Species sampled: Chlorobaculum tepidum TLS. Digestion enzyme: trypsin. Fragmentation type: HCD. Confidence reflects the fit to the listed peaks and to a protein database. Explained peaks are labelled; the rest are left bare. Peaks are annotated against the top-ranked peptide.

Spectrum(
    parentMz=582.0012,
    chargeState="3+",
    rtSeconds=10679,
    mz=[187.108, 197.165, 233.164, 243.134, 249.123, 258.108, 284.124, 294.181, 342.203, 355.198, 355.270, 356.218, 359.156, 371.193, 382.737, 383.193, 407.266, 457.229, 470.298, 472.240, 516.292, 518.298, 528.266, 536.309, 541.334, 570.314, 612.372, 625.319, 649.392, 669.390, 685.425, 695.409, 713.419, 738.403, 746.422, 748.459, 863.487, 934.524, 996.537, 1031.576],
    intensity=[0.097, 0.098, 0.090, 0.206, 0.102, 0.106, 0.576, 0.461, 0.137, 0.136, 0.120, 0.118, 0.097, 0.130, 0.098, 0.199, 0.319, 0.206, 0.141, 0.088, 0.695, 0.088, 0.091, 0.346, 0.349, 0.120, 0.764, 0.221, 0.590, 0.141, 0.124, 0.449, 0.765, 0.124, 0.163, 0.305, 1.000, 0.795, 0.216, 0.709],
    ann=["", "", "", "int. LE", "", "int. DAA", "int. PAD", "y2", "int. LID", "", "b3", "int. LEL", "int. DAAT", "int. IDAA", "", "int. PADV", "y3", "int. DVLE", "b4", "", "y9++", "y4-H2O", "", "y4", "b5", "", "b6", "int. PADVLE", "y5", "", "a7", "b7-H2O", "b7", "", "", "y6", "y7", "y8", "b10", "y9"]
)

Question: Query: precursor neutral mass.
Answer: Taking the proton mass 1.00728 off the m/z and then multiplying by 3 gives 1742.982 Da.

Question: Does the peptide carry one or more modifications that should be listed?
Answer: No, none to report.

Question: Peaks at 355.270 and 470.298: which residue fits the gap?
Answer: The residue mass of aspartate (D) is 115.027, which matches the gap of 115.028.

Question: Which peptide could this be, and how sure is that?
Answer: KLIDAATPADVLELFK
How sure: 0.99